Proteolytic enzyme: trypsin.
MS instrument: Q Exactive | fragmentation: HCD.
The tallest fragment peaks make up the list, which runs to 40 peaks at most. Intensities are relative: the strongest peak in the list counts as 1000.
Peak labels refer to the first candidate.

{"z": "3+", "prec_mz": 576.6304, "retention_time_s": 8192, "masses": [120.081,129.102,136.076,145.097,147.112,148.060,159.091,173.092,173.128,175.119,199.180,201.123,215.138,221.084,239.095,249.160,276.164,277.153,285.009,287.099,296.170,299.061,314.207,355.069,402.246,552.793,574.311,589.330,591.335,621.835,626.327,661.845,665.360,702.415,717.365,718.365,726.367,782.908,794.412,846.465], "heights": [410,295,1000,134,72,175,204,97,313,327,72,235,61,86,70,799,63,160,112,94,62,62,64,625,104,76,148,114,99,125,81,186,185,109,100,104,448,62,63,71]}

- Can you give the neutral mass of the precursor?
  1726.869 Da, where the mass equals 3 times (m/z − 1.00728).

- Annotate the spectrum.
  imm(F) = 120.081, imm(Y) = 136.076, y1 = 175.119, a2 = 249.160, b2 = 277.153, y4²⁺ = 296.170, y6²⁺ = 402.246, y9²⁺ = 552.793, y4-NH3 = 574.311, y4 = 591.335, y10²⁺ = 626.327, y11²⁺ = 661.845, y12-H2O²⁺ = 717.365, y12²⁺ = 726.367, y13²⁺ = 782.908

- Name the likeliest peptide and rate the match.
  YIEAFGEDIVPYRR [99%]

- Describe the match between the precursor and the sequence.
  From the calculated m/z, 576.6299, an error of +0.9 ppm follows.

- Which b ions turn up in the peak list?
  b2.